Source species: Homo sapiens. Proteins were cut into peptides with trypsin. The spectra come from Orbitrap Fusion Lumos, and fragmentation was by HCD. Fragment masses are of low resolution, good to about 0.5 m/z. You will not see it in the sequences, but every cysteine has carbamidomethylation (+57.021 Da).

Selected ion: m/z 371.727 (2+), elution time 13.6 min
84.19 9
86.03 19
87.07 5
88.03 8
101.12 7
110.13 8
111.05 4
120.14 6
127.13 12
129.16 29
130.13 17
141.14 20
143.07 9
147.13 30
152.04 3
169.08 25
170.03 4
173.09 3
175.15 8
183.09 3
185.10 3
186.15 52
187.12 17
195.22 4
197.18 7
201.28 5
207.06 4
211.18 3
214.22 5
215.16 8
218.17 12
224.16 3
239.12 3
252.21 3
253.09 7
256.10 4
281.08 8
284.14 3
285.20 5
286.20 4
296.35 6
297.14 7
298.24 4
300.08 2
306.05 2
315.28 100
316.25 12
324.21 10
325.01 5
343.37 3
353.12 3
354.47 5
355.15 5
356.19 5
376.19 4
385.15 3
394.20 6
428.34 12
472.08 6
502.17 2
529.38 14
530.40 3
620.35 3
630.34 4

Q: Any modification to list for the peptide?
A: No, none.

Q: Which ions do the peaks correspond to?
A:
315.28  y3
186.15  a2
147.13  y1
129.16  y1-H2O
86.03  immonium L/I
529.38  y5
218.17  y2
428.34  y4 or b4
197.18  b2-NH3
214.22  b2
530.40  y5 M+1

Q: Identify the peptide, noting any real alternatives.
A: NVTLPAK [0.98]